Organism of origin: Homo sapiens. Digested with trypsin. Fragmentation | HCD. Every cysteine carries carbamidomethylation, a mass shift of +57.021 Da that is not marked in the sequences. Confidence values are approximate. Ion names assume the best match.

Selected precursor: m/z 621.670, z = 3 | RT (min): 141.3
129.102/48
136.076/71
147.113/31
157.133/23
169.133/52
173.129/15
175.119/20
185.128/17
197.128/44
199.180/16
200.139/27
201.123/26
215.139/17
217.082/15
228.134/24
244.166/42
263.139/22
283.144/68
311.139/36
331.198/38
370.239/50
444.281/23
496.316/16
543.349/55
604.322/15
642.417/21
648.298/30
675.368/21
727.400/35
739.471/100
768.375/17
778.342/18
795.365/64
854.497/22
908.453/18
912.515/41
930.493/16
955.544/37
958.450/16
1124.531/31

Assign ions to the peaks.
147.11 y1, 244.17 y2, 331.20 y3, 444.28 y4, 543.35 y5, 642.42 y6, 739.47 y7, 370.24 y7(2+), 854.50 y8, 955.54 y9, 648.30 b5, 795.37 b6, 908.45 b7, 1124.53 b9, 129.10 y1-H2O, 778.34 b6-NH3, 169.13 internal PV-CO, 173.13 internal LS-CO, 197.13 internal PV, 201.12 internal LS, 215.14 internal IT, 217.08 internal TD, 496.32 internal PVVLS, 136.08 imm Y

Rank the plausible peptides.
(+42.01)-KYEQGFITDPVVLSPK
Assignment confidence: secure

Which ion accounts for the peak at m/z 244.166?
Identity of m/z 244.166: y2 - the last 2 residues (PK), charge 1+.

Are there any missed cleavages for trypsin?
1; cleavage was missed after K1.

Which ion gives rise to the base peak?
At m/z 739.471 the ion is y7, which denotes the last 7 residues (PVVLSPK), charge 1+.